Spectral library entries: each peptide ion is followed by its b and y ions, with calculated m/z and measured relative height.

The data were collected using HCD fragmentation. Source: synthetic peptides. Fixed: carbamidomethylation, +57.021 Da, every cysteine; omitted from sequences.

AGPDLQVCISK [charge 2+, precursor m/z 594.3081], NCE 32
129.066 80 b2
147.113 150 y1
226.119 40 b3
234.145 330 y2
341.146 120 b4
347.229 100 y3
424.239 10 y7(2+)
454.230 150 b5
507.260 370 y4
530.279 999 y9(2+)
558.790 150 y10(2+)
582.288 50 b6
606.328 390 y5
681.357 20 b7
734.387 420 y6
847.471 350 y7
962.498 320 y8
1059.550 60 y9
1116.572 20 y10

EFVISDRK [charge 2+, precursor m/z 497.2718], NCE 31
147.113 190 y1
277.118 440 b2
303.214 150 y2
309.682 100 y5(2+)
359.216 140 y6(2+)
376.187 140 b3
418.241 90 y3
432.751 80 y7(2+)
505.273 769 y4
618.357 999 y5
717.425 599 y6
847.431 30 b7
864.494 20 y7

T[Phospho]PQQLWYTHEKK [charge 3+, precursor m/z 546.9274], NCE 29
147.113 310 y1
271.158 80 y4(2+)
275.208 160 y2
321.682 70 y5(2+)
403.214 80 y6(2+)
404.250 70 y3
496.253 180 y7(2+)
541.309 230 y4
552.795 110 y8(2+)
616.825 270 y9(2+)
642.357 300 y5
680.854 160 y10(2+)
729.380 999 y11(2+)
805.420 230 y6
834.355 140 b6
991.500 150 y7
1104.584 80 y8
1232.642 40 y9

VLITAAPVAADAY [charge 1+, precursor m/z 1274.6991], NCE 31
182.081 40 y1
213.160 250 b2
253.118 60 y2
326.244 100 b3
368.145 50 y3
427.292 90 b4
439.182 30 y4
498.329 220 b5
510.219 130 y5
569.366 360 b6
666.419 70 b7
706.341 999 y7
765.487 50 b8
777.378 150 y8
836.524 30 b9

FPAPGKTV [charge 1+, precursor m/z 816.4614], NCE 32
245.128 130 b2
316.166 60 b3
347.229 80 y3
404.250 40 y4
413.218 40 b4
470.240 30 b5
501.303 999 y5
572.340 140 y6
598.335 150 b6
669.393 110 y7
699.382 50 b7